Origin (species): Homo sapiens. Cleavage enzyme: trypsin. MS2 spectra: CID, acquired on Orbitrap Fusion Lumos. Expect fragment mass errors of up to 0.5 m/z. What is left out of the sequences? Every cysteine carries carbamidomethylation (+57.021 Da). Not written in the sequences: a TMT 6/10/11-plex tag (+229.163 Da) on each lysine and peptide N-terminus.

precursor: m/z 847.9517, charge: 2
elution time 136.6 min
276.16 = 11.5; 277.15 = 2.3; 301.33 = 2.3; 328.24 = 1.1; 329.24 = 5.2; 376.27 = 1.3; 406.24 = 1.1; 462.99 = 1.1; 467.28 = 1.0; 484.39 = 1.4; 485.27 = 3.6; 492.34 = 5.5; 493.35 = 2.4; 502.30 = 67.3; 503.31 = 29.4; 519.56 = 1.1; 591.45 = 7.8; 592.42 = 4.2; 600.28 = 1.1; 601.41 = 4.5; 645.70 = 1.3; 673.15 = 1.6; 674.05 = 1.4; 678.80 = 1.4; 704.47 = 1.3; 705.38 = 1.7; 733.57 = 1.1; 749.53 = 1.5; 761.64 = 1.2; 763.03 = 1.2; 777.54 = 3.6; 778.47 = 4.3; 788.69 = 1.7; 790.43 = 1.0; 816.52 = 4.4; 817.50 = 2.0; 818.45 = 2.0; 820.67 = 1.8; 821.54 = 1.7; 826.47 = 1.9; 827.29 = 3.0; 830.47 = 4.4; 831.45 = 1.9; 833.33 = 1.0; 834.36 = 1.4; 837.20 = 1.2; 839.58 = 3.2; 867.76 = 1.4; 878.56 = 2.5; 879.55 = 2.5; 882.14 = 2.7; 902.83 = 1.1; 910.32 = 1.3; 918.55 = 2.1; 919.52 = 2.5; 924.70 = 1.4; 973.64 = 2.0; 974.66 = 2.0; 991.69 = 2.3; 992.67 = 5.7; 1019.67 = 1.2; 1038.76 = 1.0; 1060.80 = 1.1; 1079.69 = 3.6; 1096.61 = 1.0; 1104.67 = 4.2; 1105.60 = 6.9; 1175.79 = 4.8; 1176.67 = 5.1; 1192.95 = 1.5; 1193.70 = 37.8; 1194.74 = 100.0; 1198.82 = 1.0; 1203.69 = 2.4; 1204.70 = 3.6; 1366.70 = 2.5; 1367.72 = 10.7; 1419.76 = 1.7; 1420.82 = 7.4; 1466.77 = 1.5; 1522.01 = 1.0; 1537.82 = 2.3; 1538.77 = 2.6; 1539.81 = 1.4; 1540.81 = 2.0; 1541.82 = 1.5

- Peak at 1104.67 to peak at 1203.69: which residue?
  The spacing of 99.02 matches valine (V), whose residue mass is 99.07.

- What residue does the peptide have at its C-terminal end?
  Arginine (R).

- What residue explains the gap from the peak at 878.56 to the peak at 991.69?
  The step is 113.13; leucine or isoleucine (L/I) has residue mass 113.08 and matches it.

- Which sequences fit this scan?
  1. VYVWTLSDPETR (confidence 0.99)

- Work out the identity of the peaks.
  y2+ 276.16 | a1+ 301.33 | b1+ 329.24 | y4-NH3+ 485.27 | b2+ 492.34 | b2+ isotope 493.35 | y4+ 502.30 | y4+ isotope 503.31 | b3+ 591.45 | b4+ 777.54 | b5+ 878.56 | y8+ 918.55 | b6+ 991.69 | y9+ 1104.67 | b8-H2O+ 1175.79 | b8-NH3+ 1176.67 | b8+ 1193.70 | y10+ 1203.69 | y11+ 1366.70